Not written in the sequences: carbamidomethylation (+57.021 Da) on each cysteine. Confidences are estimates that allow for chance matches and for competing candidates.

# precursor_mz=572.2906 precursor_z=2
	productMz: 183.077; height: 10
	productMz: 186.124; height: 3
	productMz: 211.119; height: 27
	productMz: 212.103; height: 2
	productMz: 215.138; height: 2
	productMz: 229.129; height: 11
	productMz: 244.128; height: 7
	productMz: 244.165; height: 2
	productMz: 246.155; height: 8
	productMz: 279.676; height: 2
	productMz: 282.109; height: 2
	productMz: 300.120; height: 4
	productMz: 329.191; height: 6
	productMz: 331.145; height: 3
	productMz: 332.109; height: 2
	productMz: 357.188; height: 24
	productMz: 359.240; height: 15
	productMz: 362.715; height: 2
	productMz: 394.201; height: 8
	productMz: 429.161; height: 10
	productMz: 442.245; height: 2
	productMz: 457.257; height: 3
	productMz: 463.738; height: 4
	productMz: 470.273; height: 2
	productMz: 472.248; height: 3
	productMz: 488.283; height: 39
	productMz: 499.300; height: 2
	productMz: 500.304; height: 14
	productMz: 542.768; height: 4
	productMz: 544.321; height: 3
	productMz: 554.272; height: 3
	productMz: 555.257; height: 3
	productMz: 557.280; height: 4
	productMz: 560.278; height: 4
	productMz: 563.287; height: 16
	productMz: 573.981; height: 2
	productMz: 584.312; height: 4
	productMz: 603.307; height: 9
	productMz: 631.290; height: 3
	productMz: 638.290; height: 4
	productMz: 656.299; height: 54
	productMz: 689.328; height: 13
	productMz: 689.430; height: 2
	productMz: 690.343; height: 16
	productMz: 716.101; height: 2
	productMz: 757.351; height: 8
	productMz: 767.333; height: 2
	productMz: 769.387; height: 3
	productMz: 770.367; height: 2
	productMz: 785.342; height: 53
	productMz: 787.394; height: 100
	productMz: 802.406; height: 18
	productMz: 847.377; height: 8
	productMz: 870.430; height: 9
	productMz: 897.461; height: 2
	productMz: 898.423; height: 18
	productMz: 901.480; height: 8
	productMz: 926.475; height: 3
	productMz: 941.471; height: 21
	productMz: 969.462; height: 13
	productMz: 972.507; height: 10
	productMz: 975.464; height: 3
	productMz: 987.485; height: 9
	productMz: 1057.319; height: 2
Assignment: (ac)-SARPSDELAR [confident]
Modifications: acetylation on the N-terminus | Chemical formula: C46H78N16O18 | Backbone bonds with an ion: 8 of 9 | From protein: Dynein heavy chain (LMXM_33_0410, E9B4K9) | Location: 2-11 | Organism: Leishmania mexicana
Annotated peaks: {"y2": 246.155, "y3": 359.240, "y4": 488.283, "y5": 603.307, "y6": 690.343, "y7": 787.394, "y7++": 394.201, "y8++": 472.248, "b3": 357.188, "b6": 656.299, "b7": 785.342, "b8": 898.423, "b9": 969.462, "y2-NH3": 229.129, "y4-H2O": 470.273, "y7-H2O": 769.387, "y7-NH3": 770.367, "y8-NH3": 926.475, "y8-NH3++": 463.738, "b2-H2O": 183.077, "b6-H2O": 638.290, "b7-H2O": 767.333, "a3": 329.191, "a7": 757.351, "a8": 870.430, "a9": 941.471, "prec-H2O++": 563.287, "PSD-H2O internal": 282.109, "PSD internal": 300.120, "SDE internal": 332.109, "PSDE internal": 429.161}

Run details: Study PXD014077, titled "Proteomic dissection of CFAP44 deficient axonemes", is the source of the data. Taxonomy: Leishmania mexicana MHOM/GT/2001/U1103. The study asks how loss of the axonemal protein CFAP44 changes the protein composition of the Leishmania mexicana flagellar axoneme. Flagellar skeletons were purified from CFAP44 knockout promastigotes and the parental Cas9 T7 line and compared by label-free quantitative proteomics. Experimental condition: strain: MHOM/GT/2001/U1103 Cas9 T7; material: flagellar skeletons (axonemes) of promastigotes; genotype: parental (Cas9 T7); extract: detergent- and salt-insoluble flagellar skeleton fraction. Protease for the digest: trypsin. Fragmentation: HCD; instrument: Q Exactive.